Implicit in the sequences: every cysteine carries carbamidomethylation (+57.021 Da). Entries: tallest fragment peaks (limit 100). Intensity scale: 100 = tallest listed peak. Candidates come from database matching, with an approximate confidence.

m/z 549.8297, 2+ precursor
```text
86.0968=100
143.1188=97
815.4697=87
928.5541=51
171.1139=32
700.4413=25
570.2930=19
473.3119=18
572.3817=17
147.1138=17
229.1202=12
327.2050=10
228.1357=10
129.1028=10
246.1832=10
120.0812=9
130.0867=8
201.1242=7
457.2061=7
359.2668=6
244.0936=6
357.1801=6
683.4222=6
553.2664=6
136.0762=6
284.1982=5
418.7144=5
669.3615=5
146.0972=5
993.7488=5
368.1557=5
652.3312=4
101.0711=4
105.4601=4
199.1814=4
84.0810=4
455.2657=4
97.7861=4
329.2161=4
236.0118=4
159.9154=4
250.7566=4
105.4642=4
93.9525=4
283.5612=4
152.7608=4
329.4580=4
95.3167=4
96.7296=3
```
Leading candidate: GIIDQVNLVK
Confidence: very strong
Calculated mass: 1097.6445 Da
Precursor mass error: +0.4 ppm
Matched intensity: 81%
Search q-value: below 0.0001
Stretches of unproven order: G1-I2
Assigned peaks: 147.1138 -> y(1), 246.1832 -> y(2), 359.2668 -> y(3), 473.3119 -> y(4), 572.3817 -> y(5), 700.4413 -> y(6), 815.4697 -> y(7), 928.5541 -> y(8), 171.1139 -> b(2), 284.1982 -> b(3), 129.1028 -> y(1)-H2O, 130.0867 -> y(1)-NH3, 143.1188 -> a(2), 201.1242 -> int(ID-CO), 228.1357 -> int(QV), 229.1202 -> int(ID), 244.0936 -> int(DQ), 327.2050 -> int(VNL), 357.1801 -> int(IDQ), 455.2657 -> int(QVNL), 457.2061 -> int(DQVN), 84.0810 -> Imm-K-NH3, 86.0968 -> Imm-L/I, 101.0711 -> Imm-Q

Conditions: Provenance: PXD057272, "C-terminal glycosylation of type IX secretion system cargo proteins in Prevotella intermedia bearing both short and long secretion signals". The origin of the sample is Prevotella intermedia ATCC 25611 = DSM 20706. The sample: strain: ATCC 25611; medium: brain-heart infusion and tryptic soy broth with hemin, vitamin K and cysteine; time: 24 h growth. Cleavage enzyme: trypsin. The mass spectrometer used for acquisition was Orbitrap Fusion Lumos.